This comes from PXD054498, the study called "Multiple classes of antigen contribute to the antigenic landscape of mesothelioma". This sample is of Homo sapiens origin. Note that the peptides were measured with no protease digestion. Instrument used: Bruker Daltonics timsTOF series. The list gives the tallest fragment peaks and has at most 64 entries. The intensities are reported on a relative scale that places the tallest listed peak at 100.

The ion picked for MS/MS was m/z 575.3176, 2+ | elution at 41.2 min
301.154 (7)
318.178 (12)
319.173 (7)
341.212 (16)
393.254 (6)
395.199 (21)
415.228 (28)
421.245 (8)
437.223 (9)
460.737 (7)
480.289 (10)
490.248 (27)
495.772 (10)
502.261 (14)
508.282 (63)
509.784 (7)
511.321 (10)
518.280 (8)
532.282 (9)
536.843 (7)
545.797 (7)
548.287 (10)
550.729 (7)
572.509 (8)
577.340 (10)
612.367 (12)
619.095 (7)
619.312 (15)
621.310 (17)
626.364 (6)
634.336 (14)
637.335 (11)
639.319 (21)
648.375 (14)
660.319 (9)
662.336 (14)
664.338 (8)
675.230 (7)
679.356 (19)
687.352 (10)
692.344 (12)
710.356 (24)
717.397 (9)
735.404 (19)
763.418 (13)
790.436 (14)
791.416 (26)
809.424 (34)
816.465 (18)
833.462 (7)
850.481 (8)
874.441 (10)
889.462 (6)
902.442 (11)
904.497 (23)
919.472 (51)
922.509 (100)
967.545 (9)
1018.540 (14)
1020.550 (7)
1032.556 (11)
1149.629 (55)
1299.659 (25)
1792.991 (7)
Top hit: VQLVAHSPWL [confident]
Chemical formula: C55H84N14O13
Calculated monoisotopic mass: 1148.6342 Da
Mass error: -11.8 ppm
Intensity explained: 48%
Bond coverage: 8 of 9
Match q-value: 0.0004
Observed mass: 1148.621 Da
Residues the ladder does not order: V1-Q2
Annotation:
ion	m/z
y2 +WL	318.18
y3 +P	415.23
y4 +S	502.26
y5 +H	639.32
y6 +A	710.36
y7 +V	809.42
y8 +L	922.51
b3 +VQL	341.21
b5 +VA	511.32
b6 +H	648.38
b7 +S	735.40
b9 +PW	1018.54
y5-H2O	621.31
y6-H2O	692.34
y7-H2O	791.42
y8-H2O	904.50
y9-H2O	1032.56
b7-H2O	717.40
parent	1149.63
internal-VAHS	395.20
internal-LVAH	421.25